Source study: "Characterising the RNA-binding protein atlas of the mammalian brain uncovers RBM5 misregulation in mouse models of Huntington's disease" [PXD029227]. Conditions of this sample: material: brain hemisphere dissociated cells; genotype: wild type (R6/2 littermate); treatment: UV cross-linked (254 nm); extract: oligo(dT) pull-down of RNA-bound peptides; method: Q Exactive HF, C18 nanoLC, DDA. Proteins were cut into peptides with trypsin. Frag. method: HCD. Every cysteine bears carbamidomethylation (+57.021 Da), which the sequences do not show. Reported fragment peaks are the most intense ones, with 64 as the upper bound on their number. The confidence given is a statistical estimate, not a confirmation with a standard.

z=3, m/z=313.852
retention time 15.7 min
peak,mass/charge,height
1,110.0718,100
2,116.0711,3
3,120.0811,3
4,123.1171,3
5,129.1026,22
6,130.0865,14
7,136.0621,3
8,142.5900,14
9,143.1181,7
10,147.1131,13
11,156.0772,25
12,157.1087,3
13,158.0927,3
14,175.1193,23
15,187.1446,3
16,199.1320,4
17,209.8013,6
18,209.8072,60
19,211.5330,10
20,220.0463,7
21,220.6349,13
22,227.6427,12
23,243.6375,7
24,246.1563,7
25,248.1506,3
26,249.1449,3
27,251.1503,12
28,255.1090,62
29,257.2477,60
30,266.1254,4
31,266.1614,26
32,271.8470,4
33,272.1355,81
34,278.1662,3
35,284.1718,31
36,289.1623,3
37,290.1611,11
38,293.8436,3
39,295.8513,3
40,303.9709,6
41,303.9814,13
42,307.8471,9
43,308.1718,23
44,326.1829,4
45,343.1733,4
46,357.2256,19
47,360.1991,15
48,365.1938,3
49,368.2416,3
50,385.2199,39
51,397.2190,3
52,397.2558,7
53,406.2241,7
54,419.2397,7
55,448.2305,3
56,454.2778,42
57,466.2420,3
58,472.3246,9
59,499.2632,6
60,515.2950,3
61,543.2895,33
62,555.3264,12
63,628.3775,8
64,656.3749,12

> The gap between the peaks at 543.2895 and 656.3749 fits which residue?
The gap equals 113.0854 and corresponds to leucine or isoleucine (L/I), which has a residue mass of 113.0841.

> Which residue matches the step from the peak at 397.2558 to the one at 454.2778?
Subtraction gives 57.0220, which matches the residue mass of glycine (G) (57.0215).

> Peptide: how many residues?
It contains 8 residues.

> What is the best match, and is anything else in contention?
DRLTGLHK
ID confidence: almost certain, 99%

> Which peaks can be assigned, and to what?
imm H	110.0718
b2	272.1355
b2-NH3	255.1090
y4	454.2778
b3	385.2199
b5	543.2895
y2	284.1718
y2-H2O	266.1614
parent-NH3+++	308.1718
y1-H2O	129.1026
a3	357.2256
y1-NH3	130.0865
y2++	142.5900
y1	147.1131
b6	656.3749
internal LH	251.1503
y5	555.3264
y4++	227.6427
parent-H2O+++	307.8471
a6	628.3775
b4++	243.6375
y3	397.2558
y3++	199.1320
a5	515.2950
b7++	397.2190
y5++	278.1662

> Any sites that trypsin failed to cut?
No cut occurred after R2, so the count is 1.